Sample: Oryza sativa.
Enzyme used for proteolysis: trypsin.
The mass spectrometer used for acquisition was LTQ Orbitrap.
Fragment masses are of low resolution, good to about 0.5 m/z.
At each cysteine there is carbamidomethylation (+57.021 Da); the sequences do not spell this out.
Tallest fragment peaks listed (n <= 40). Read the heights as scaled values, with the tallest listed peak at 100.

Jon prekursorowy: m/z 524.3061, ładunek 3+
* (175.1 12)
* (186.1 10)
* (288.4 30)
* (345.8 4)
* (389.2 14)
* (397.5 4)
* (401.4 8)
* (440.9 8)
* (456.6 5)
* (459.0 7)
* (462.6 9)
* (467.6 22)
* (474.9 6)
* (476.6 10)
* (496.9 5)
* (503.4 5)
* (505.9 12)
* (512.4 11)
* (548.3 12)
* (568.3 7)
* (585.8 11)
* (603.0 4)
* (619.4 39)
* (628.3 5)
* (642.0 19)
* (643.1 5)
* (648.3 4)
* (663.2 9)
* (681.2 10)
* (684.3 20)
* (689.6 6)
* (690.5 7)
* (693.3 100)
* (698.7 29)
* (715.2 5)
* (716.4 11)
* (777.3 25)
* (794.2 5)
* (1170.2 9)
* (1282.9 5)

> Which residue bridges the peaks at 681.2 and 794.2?
gap=113.0; residue=leucine or isoleucine (L/I); residue mass=113.1

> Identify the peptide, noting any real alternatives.
ANPLATILSAAM(ox)LLR (confidence 99%)

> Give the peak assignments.
y13^2 = 693.3 | y5 = 619.4 | y2 = 288.4 | b14^2 = 698.7 | y7 = 777.3 | y13-H2O^2 = 684.3 | y7^2 = 389.2 | y4 = 548.3 | y1 = 175.1 | b12^2 = 585.8 | b11^2 = 512.4 | b10^2 = 476.6 | b7 = 681.2 | b2 = 186.1 | b7-H2O = 663.2 | y3 = 401.4 | b6 = 568.3 | y6 = 690.5 | b8 = 794.2 | b11-H2O^2 = 503.4 | y6^2 = 345.8

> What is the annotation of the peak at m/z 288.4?
Ion y2 is the peak at m/z 288.4: the last 2 residues (LR), charge 1+.

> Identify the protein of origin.
3-isopropylmalate dehydrogenase (OSJNBa0075A22.29, Q10FT9), residues 334 to 348; it is shared, with other genes numbering 2.

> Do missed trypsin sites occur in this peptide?
Missed sites: 0.